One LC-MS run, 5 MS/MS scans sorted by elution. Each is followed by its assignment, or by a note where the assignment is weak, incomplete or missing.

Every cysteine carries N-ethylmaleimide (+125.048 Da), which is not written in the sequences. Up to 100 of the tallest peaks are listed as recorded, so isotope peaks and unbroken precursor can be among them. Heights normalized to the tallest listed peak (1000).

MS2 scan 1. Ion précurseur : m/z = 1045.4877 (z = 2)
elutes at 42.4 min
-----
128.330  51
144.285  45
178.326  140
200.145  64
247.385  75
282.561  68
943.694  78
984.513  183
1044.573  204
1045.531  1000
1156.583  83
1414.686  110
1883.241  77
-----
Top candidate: DSVM[Oxidation]QVEETAPVQADAGAQK
P(correct): 60%
Runners-up: n/a
Observed mass: 2088.961 Da
What each peak is: y10 at 984.513; y12 at 1156.583; y14 at 1414.686

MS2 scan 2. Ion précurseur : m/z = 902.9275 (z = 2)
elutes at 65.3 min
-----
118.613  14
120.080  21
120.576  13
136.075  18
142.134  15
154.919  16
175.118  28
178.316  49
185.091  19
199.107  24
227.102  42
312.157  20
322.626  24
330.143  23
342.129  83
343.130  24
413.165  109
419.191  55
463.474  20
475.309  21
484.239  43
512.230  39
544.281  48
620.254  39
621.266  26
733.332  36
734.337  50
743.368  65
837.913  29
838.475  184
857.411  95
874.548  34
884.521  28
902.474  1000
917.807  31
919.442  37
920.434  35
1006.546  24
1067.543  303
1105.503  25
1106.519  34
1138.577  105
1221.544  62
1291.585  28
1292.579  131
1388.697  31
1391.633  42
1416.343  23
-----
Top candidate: DGFPSYAPLPTDGSPQR
P(correct): 90%
Runners-up: n/a
Monoisotopic mass: 1803.8428 Da | Precursor mass error: -1.3 ppm | Observed mass: 1803.840 Da | Order not shown by the fragments: D1-F3, P4-Y6, P8-L9, P10-D12, G13-Q16
What each peak is: imm. F at 120.080; imm. Y at 136.075; y1 at 175.118; PSYA internal at 419.191; y5 at 544.281; y14^2+ at 743.368; y8 at 857.411; y10 at 1067.543; y11 at 1138.577

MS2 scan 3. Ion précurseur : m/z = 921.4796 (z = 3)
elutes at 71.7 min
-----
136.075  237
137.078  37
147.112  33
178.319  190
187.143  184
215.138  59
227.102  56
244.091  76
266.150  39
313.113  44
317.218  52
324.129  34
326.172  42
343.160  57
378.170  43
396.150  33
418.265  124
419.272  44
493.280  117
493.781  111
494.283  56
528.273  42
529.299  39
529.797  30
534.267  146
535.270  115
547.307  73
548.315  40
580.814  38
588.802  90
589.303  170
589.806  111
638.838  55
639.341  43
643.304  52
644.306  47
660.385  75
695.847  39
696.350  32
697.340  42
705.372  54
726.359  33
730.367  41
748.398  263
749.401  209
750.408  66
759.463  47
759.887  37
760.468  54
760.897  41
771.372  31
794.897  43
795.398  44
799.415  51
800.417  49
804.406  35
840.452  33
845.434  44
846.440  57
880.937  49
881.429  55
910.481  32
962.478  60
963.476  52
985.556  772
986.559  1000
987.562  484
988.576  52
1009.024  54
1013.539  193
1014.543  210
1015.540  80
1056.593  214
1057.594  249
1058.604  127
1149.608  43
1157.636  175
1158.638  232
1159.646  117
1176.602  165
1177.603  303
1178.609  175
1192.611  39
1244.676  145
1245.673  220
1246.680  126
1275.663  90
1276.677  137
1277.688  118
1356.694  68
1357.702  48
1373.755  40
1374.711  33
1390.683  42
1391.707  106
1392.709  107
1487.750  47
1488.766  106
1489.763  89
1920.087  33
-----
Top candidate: TLPIHADPPAYVDQSTAPEVLETGIK
P(correct): 99%
Runners-up: n/a
Monoisotopic mass: 2761.4174 Da | Precursor mass error: -0.2 ppm | Observed mass: 2761.417 Da | Order not shown by the fragments: T1-L2, P3-D7, P9-A10, P18-E19, G24-I25
What each peak is: imm. Y at 136.075; imm. Y isotope at 137.078; y1 at 147.112; a2 at 187.143; b2 at 215.138; PE internal at 227.102; DQ internal at 244.091; PPA internal at 266.150; y3 at 317.218; HAD internal at 324.129; PEV internal at 326.172; VDQ internal at 343.160; y4 at 418.265; y4 isotope at 419.272; y9^2+ at 493.280; y9^2+ isotope at 493.781; y9^2+ 2nd isotope at 494.283; y5-H2O at 529.299; PIHAD internal at 534.267; y5 at 547.307; y5 isotope at 548.315; b11^2+ at 588.802; PPAYVD internal at 643.304; y6 at 660.385; b13^2+ at 695.847; b13^2+ isotope at 696.350; b7 at 748.398; b7 isotope at 749.401; b7 2nd isotope at 750.408; y7 at 759.463; b14^2+ at 759.887; b15-NH3^2+ at 794.897; b15-NH3^2+ isotope at 795.398; b8 at 845.434; b17-NH3^2+ at 880.937; y9 at 985.556; b10 at 1013.539; b10 isotope at 1014.543; b10 2nd isotope at 1015.540; y10 at 1056.593; y10 isotope at 1057.594; y10 2nd isotope at 1058.604; y11 at 1157.636; y11 isotope at 1158.638; y11 2nd isotope at 1159.646; b11 at 1176.602; y12 at 1244.676; y12 isotope at 1245.673; y12 2nd isotope at 1246.680; b12 at 1275.663; b12 isotope at 1276.677; b12 2nd isotope at 1277.688; b13 at 1390.683; y14 at 1487.750

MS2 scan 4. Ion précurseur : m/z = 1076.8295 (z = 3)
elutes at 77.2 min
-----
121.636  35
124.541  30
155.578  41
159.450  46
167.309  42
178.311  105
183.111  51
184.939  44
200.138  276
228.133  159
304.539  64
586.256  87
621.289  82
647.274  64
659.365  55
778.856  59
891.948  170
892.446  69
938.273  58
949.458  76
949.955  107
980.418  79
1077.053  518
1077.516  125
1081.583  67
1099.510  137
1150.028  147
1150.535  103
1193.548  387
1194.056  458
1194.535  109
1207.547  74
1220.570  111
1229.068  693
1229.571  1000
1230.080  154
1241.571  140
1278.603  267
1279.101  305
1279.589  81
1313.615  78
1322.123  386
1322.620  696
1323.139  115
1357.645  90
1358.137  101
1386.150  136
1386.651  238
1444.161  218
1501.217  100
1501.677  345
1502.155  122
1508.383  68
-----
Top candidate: NLDDGASVASTANDDLLSLDGMSTMGSTTGRR
P(correct): 90%
Runners-up: n/a
Monoisotopic mass: 3227.4670 Da | Precursor mass error: -0.1 ppm | Observed mass: 3227.467 Da | Order not shown by the fragments: N1-L2, A12-D14, S18-D20, G21-R32
What each peak is: a2 at 200.138; b2 at 228.133; y12^2+ at 621.289; y6-H2O at 659.365; y15^2+ at 778.856; y17^2+ at 891.948; y17^2+ isotope at 892.446; y18^2+ at 949.458; y18^2+ isotope at 949.955; y21^2+ at 1099.510; y22^2+ at 1150.028; y22^2+ isotope at 1150.535; y23^2+ at 1193.548; y23^2+ isotope at 1194.056; y24-NH3^2+ at 1220.570; y24^2+ at 1229.068; y24^2+ isotope at 1229.571; y24^2+ 2nd isotope at 1230.080; y12 at 1241.571; y25^2+ at 1278.603; y25^2+ isotope at 1279.101; y26-NH3^2+ at 1313.615; y26^2+ at 1322.123; y26^2+ isotope at 1322.620; y27^2+ at 1357.645; y27^2+ isotope at 1358.137; y28^2+ at 1386.150; y28^2+ isotope at 1386.651

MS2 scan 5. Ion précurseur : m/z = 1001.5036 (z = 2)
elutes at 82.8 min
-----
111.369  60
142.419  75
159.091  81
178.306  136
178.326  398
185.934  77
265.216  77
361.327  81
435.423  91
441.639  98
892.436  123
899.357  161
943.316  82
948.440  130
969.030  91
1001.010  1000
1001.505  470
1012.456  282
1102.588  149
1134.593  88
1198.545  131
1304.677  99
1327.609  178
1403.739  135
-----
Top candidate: DDPSAIVTTPIPFEDGLSK
P(correct): 60%
Runners-up: n/a
Observed mass: 2000.993 Da
What each peak is: y8 at 892.436; p^2+ at 1001.505; y10 at 1102.588; y12 at 1304.677; y13 at 1403.739

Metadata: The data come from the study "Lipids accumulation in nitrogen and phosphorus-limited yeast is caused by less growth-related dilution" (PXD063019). The study covers Yarrowia lipolytica and Rhodotorula toruloides. The sample: strain: IFO0880; material: cells; method: label-free data-dependent acquisition, Orbitrap Fusion Lumos. Cleaved with trypsin. These are HCD spectra.